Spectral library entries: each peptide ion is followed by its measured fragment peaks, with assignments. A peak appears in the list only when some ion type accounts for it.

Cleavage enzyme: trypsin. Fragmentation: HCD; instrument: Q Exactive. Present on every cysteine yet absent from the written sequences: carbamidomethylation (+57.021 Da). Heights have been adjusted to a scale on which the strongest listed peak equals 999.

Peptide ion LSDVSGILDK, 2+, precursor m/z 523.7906
84.081,49 [K-NH3 immonium] 86.097,999 [L/I immonium] 88.040,10 [D immonium] 129.102,78 [y1-H2O]
130.086,31 [y1-NH3] 143.118,39 [int(GI-CO)] 147.113,61 [y1] 169.097,10 [int(VS-H2O)]
171.113,25 [int(GI)] 173.128,170 [a2] 183.113,34 [b2-H2O] 187.108,51 [int(VS)]
201.123,100 [b2] 203.066,13 [int(SD)] 215.102,14 [int(DV)] 244.129,14 [y2-H2O]
258.144,45 [int(SGI)] 262.139,73 [y2] 298.139,46 [b3-H2O] 302.134,14 [int(SDV)]
316.150,65 [b3] 357.212,13 [y3-H2O] 359.156,16 [int(DVSG)] 375.223,87 [y3]
488.307,11 [y4] 545.329,33 [y5] 559.272,14 [b6] 632.360,104 [y6]
731.429,45 [y7] 846.456,88 [y8] 933.487,86 [y9]
Chance of being right: 99%

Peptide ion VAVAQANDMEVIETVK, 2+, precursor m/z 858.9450
129.102,57 [y1-H2O] 130.086,50 [y1-NH3] 143.118,289 [a2] 147.113,129 [y1]
171.113,999 [b2] 172.108,38 [int(AQ-CO)] 200.103,287 [int(AQ)] 242.150,142 [int(AVA)]
246.181,75 [y2] 261.090,32 [int(ME)] 270.181,640 [b3] 271.139,92 [int(AQA)]
299.171,219 [int(VAQ)] 301.114,33 [int(AND)] 313.223,86 [a4] 341.218,206 [b4]
347.228,181 [y3] 360.158,37 [int(MEV)] 370.208,178 [int(AVAQ)] 376.117,31 [int(DME)]
452.249,46 [b5-NH3] 458.260,75 [y4-H2O] 469.276,62 [b5] 475.187,36 [int(DMEV)]
476.271,271 [y4] 490.160,64 [int(NDME)] 540.314,42 [b6] 589.355,278 [y5]
679.833,80 [y12-H2O++] 688.423,175 [y6] 817.466,149 [y7] 948.507,183 [y8]
1063.534,154 [y9] 1160.558,36 [y10-NH3] 1177.576,358 [y10] 1231.592,46 [y11-NH3]
1248.614,534 [y11] 1358.664,44 [y12-H2O] 1359.646,158 [y12-NH3] 1376.673,151 [y12]
1447.709,223 [y13]
Chance of being right: 99%

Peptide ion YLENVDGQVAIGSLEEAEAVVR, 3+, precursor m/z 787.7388
171.113,153 [int(VA)] 173.128,302 [int(SL-CO)] 175.119,437 [y1] 185.128,114 [int(AI)]
201.087,101 [int(EA)] 201.123,321 [int(SL)] 215.139,120 [int(LE-CO)] 240.134,212 [int(IGS-H2O)]
242.150,102 [int(AIG)] 243.134,179 [int(LE)] 249.159,391 [a2] 257.160,93 [y2-NH3]
258.145,104 [int(IGS)] 274.187,347 [y2] 277.154,207 [b2] 301.114,129 [int(DGQ)]
373.255,176 [y3] 444.292,427 [y4] 619.308,183 [b5] 644.372,555 [y6]
734.335,93 [b6] 773.414,640 [y7] 884.448,105 [y8-H2O] 902.459,999 [y8]
919.414,400 [b8] 1015.545,200 [y9] 1018.480,155 [b9] 1089.520,233 [b10]
1102.574,280 [y10] 1141.583,135 [y11-H2O] 1159.595,812 [y11] 1272.682,215 [y12]
1343.717,118 [y13]
Chance of being right: 99%

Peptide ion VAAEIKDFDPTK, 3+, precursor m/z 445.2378
102.055,181 [E immonium] 115.087,166 [int(AA-CO)] 120.081,104 [F immonium] 129.102,838 [y1-H2O]
130.086,200 [y1-NH3] 143.081,345 [int(AA)] 143.118,635 [a2] 147.113,467 [y1]
171.112,532 [b2] 173.092,304 [int(AE-CO)] 181.097,15 [int(PT-H2O)] 199.107,182 [int(PT)]
201.087,369 [int(AE)] 230.149,75 [y2-H2O] 242.150,41 [b3] 242.186,105 [int(IK)]
244.129,35 [int(KD)] 248.160,249 [y2] 272.124,373 [int(AAE)] 314.170,28 [int(AEI)]
327.202,90 [y3-H2O] 345.213,999 [y3] 357.212,72 [int(IKD)] 378.129,17 [int(DFD)]
385.207,59 [int(AAEI)] 425.718,80 [y7++] 460.240,36 [y4] 482.259,70 [y8++]
506.223,204 [int(KDFD)] 537.776,70 [y9-H2O++] 546.781,38 [y9++] 582.299,104 [y10++]
607.309,117 [y5] 617.819,152 [y11++] 722.334,262 [y6] 832.416,16 [y7-H2O]
850.429,235 [y7] 963.512,82 [y8]
Chance of being right: 99%